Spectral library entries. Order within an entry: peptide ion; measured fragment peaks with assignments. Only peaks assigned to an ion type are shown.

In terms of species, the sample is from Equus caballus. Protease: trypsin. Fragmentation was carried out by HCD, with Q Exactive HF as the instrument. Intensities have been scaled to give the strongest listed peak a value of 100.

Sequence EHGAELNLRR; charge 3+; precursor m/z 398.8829
129.066 [4] [GA internal]
158.093 [6] [y(1)-NH3]
175.119 [33] [y(1)]
198.088 [3] [b(4)^2]
239.115 [3] [a(2)]
249.098 [18] [b(2)-H2O]
258.108 [4] [GAE internal]
267.111 [10] [b(2)]
336.219 [12] [y(5)^2]
355.869 [37] [y(9)^3]
392.880 [33] [prec-H2O^3]
400.737 [5] [y(6)^2]
436.260 [10] [y(7)^2]
464.770 [100] [y(8)^2]
506.205 [3] [b(5)-H2O]
541.325 [6] [y(4)-NH3]
654.408 [4] [y(5)-NH3]
Chance of being right: 0.99

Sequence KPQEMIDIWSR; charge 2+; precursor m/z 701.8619
158.092 [8] [y(1)-NH3]
159.092 [44] [Imm-W]
175.119 [45] [y(1)]
198.123 [7] [PQ-CO internal]
208.144 [7] [b(2)-H2O]
209.129 [12] [b(2)-NH3]
226.118 [32] [PQ internal]
226.154 [28] [b(2)]
245.125 [8] [y(2)-NH3]
262.150 [6] [y(2)]
336.203 [19] [b(3)-H2O]
354.213 [9] [b(3)]
355.160 [21] [PQE internal]
448.237 [15] [y(3)]
486.199 [14] [PQEM internal]
561.315 [61] [y(4)]
614.294 [8] [b(5)]
629.299 [18] [y(10)-NH3^2]
637.814 [82] [y(10)^2]
676.343 [33] [y(5)]
692.856 [68] [prec-H2O^2]
693.352 [70] [prec-NH3^2]
714.308 [7] [PQEMID internal]
789.427 [30] [y(6)]
842.413 [23] [b(7)]
920.466 [47] [y(7)]
955.485 [8] [b(8)]
1031.503 [7] [y(8)-H2O]
1049.511 [78] [y(8)]
1141.567 [6] [b(9)]
1160.547 [22] [y(9)-NH3]
1177.570 [59] [y(9)]
1274.621 [100] [y(10)]
Chance of being right: 0.99

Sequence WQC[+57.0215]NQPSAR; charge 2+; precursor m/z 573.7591
133.043 [23] [Imm-C(cam)]
159.091 [63] [Imm-W]
298.119 [27] [b(2)-NH3]
315.143 [17] [b(2)]
403.139 [6] [QC[+57.0215]N internal]
430.241 [54] [y(4)]
471.714 [14] [y(8)-H2O^2]
558.298 [9] [y(5)]
672.342 [24] [y(6)]
832.372 [100] [y(7)]
943.404 [57] [y(8)-NH3]
960.432 [26] [y(8)]
Chance of being right: 0.99